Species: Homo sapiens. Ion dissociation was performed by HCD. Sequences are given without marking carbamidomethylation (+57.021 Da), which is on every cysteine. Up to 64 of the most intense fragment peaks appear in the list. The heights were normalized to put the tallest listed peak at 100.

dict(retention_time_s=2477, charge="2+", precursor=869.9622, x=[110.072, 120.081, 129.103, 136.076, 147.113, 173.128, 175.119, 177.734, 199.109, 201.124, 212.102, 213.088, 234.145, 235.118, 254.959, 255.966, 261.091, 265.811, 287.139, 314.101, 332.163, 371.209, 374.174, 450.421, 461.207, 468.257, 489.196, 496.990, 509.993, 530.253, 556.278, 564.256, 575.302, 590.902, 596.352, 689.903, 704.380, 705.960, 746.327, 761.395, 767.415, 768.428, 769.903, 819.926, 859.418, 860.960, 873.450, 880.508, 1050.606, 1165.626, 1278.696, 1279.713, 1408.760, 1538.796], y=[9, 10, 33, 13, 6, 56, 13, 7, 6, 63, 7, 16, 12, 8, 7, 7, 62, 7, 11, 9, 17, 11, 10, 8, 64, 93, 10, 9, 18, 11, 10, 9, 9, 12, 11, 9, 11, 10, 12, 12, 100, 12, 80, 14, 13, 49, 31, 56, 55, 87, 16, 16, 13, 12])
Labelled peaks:
147.11: y1 +K
234.15: y2 +S
371.21: y3 +H
468.26: y4 +P
596.35: y5 +K
767.42: y7 +GN
880.51: y8 +L
1050.61: y10 +GL
1165.63: y11 +D
704.38: y13++ +EI
1538.80: y14 +M
769.90: y14++
201.12: b2 +TV
332.16: b3 +M
461.21: b4 +E
746.33: b7 +IDG
859.42: b8 +L
129.10: y1-H2O
761.40: y14-NH3++
556.28: b5-H2O
173.13: a2
860.96: parent-H2O++
235.12: internal PH
261.09: internal ME
374.17: internal MEI
110.07: H immonium
Sequence: TVMEIDGLLGNKPHSK
Match confidence: 0.99
Alternative assignments: none close
Modified residues: none
Molecular formula: C75H127N21O24S
Mass error: +0.9 ppm
Share of listed intensity explained: 75%
Bond coverage: 13 of 15
Protein match: Voltage-gated potassium channel subunit beta-3 (KCNAB3, O43448)
Protein positions: 388-403
Protein's organism: Homo sapiens
Neutral mass: 1737.910 Da
Order not fixed by the main ion series: T1-V2, G10-N11